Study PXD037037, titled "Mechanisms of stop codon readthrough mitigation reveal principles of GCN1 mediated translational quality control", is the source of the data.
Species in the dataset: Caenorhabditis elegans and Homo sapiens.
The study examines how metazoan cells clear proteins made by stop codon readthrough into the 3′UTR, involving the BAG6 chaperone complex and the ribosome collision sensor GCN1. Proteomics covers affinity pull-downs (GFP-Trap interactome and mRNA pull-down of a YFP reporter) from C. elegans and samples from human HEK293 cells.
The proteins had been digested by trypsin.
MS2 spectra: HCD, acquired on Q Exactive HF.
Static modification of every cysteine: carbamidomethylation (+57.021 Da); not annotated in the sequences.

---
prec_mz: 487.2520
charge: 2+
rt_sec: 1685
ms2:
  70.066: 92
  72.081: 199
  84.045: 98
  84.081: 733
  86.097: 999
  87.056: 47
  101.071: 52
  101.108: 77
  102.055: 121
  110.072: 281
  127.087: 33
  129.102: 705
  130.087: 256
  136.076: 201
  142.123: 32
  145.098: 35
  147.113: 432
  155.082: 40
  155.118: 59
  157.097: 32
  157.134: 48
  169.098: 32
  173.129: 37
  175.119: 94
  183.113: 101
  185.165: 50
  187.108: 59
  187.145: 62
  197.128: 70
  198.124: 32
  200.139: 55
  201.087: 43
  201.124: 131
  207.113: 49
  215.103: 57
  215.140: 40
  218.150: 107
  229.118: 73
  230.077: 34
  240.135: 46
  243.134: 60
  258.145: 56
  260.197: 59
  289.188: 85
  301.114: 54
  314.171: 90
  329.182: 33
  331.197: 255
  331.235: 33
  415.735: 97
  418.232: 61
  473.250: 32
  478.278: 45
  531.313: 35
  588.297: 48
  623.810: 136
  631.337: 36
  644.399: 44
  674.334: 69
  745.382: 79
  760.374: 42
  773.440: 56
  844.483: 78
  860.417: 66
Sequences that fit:
* LN[Deamidated]NANDAIK (confidence 99%)
Chemical formula: C40H68N12O16
Calculated mass: 972.4876 Da
Precursor error: +1.9 ppm
Share of listed intensity explained: 51%
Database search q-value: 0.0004
Neutral mass: 972.489 Da
Fragment ions:
  86.097 imm(L/I)
  84.081 imm(K-NH3)
  129.102 y1-H2O
  147.113 y1
  130.087 y1-NH3
  201.124 a2
  745.382 y7
  101.108 imm(K)
  229.118 b2
  860.417 y8
  260.197 y2
  301.114 internal-N[Deamidated]NA
  87.056 imm(N)
  631.337 y6
  331.235 y3